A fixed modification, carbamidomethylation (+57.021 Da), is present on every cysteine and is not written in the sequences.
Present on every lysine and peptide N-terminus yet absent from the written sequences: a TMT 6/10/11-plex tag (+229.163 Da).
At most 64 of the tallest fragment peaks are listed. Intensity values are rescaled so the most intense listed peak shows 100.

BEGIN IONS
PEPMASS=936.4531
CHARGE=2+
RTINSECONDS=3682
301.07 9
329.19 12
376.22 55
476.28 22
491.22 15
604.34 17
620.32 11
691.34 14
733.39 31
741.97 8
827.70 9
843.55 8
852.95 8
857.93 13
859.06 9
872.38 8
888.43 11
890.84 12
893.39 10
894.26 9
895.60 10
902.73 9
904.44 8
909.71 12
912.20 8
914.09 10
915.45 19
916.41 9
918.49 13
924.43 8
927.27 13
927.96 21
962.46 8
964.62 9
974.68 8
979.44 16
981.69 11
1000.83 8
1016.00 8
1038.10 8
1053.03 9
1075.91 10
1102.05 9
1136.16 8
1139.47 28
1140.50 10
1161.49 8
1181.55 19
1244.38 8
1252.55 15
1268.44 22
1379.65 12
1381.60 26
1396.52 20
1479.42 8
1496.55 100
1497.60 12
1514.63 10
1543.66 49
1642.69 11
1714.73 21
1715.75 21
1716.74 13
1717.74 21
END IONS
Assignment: VFQECCQAEDK
Confidence in the match: firm, 99%
PTMs: only the fixed ones
Mass error: -2.3 ppm
Share of listed intensity explained: 55%
Bond coverage: 9 of 10
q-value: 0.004
Protein match: Albumin (ALB, P02769)
Protein positions: 187-197
Protein's organism: Bos taurus
Precursor neutral mass: 1870.892 Da
Termini: one end was not made by the enzyme
Peak annotations: 376.22: y1; 491.22: y2; 620.32: y3; 691.34: y4; 979.44: y6; 1139.47: y7; 1268.44: y8; 1396.52: y9; 1543.66: y10; 329.19: b1; 476.28: b2; 604.34: b3; 733.39: b4; 893.39: b5; 1181.55: b7; 1252.55: b8; 1381.60: b9; 1496.55: b10; 962.46: y6-NH3; 1479.42: b10-NH3; 301.07: a1; 927.27: precursor-H2O++; 1140.50: y7 isotope; 1497.60: b10 isotope

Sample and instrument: Source species: Homo sapiens. Brain capillaries lysed in DDM buffer, sonicated, reduced/alkylated, TCA-precipitated, LysC/trypsin digested, TMT 10-plex labelled, pooled, high-pH reversed-phase fractionated into 8 fractions; LC-MS2/MS3 on Orbitrap Fusion. Enzyme: trypsin. How were the spectra acquired? On Orbitrap Fusion, using CID. Fragment m/z values are accurate only to about 0.5.